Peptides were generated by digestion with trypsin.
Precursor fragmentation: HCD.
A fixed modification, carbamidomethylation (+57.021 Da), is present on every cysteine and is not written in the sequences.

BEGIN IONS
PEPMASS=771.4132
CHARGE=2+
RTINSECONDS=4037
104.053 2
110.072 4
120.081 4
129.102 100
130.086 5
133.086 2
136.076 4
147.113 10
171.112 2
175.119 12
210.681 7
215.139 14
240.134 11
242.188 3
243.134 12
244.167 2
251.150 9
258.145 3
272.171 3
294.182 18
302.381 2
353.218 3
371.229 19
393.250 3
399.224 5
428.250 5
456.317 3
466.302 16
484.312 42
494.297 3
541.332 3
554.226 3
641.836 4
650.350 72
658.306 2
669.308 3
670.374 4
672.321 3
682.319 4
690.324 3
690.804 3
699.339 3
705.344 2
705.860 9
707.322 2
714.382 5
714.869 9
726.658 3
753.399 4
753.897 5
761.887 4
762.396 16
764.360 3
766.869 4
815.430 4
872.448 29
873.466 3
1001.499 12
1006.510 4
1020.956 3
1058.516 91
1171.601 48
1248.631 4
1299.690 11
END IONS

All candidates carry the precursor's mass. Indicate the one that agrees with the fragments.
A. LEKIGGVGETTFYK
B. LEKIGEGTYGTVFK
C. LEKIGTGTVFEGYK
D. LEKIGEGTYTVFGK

LEKIGEGTYGTVFK, labeled B. Matched b and y ions by option: 11 for A, 19 for B, 11 for C and 15 for D.

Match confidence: 99%
Labelled peaks: 129.102 -> y1-H2O; 1058.516 -> y10; 650.350 -> y12(2+); 1171.601 -> y11; 484.312 -> b4; 872.448 -> y8; 371.229 -> b3; 294.182 -> y2; 466.302 -> b4-H2O; 215.139 -> a2; 243.134 -> b2; 1001.499 -> y9; 240.134 -> internal-EK-H2O; 1299.690 -> y12; 147.113 -> y1; 714.869 -> y13(2+); 705.860 -> y13-H2O(2+); 130.086 -> y1-NH3; 714.382 -> y6; 428.250 -> internal-EKIG; 120.081 -> immonium F; 136.076 -> immonium Y; 670.374 -> b6; 815.430 -> y7; 1248.631 -> b12; 641.836 -> y12-NH3(2+); 541.332 -> b5; 494.297 -> y4; 393.250 -> y3; 242.188 -> internal-KI; 456.317 -> a4; 353.218 -> b3-H2O; 258.145 -> internal-EK; 171.112 -> internal-IG